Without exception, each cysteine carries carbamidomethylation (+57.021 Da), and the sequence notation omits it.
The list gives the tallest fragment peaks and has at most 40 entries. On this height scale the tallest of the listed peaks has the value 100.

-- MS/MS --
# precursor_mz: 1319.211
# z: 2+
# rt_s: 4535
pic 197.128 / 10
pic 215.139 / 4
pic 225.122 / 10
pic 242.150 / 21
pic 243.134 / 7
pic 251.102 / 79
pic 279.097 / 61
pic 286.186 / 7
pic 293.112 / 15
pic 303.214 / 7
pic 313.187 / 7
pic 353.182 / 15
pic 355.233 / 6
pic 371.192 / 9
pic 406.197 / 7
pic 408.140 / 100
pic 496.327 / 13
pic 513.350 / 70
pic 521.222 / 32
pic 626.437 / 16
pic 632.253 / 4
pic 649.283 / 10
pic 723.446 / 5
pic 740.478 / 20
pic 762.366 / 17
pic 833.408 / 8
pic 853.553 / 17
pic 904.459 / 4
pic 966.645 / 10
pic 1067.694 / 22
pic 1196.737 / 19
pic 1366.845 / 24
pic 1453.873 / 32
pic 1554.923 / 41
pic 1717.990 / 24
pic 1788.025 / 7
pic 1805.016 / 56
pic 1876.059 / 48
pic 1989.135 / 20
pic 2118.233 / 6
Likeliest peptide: DYELQLASYTSGLETLLNIPIKR (99%)
Modified residues: none | Bonds covered: 17 of 22 | Organism: Homo sapiens | Precursor neutral mass: 2636.407 Da | Order not shown by the fragments: D1-Y2, G12-L13, P20-I21, K22-R23
Fragment assignments: 197.128 is int TL-H2O | 215.139 is int TL | 225.122 is int EL-H2O | 242.150 is int LQ | 243.134 is int EL | 251.102 is a(2) | 279.097 is b(2) | 286.186 is y(2)-NH3 | 293.112 is int YE | 303.214 is y(2) | 313.187 is int QLA | 353.182 is int ELQ-H2O | 355.233 is int LQL | 371.192 is int ELQ | 406.197 is int YEL | 408.140 is b(3) | 496.327 is y(4)-NH3 | 513.350 is y(4) | 521.222 is b(4) | 626.437 is y(5) | 632.253 is b(5)-NH3 | 649.283 is b(5) | 723.446 is y(6)-NH3 | 740.478 is y(6) | 762.366 is b(6) | 833.408 is b(7) | 966.645 is y(8) | 1067.694 is y(9) | 1196.737 is y(10) | 1366.845 is y(12) | 1453.873 is y(13) | 1554.923 is y(14) | 1717.990 is y(15) | 1805.016 is y(16) | 1876.059 is y(17) | 1989.135 is y(18)

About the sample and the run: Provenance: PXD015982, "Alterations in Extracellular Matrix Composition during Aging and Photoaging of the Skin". The sample analysed here came from Homo sapiens. Experimental condition: material: skin, inner arm (sun-protected). Protease used: trypsin. Spectrometer: LTQ Orbitrap Velos.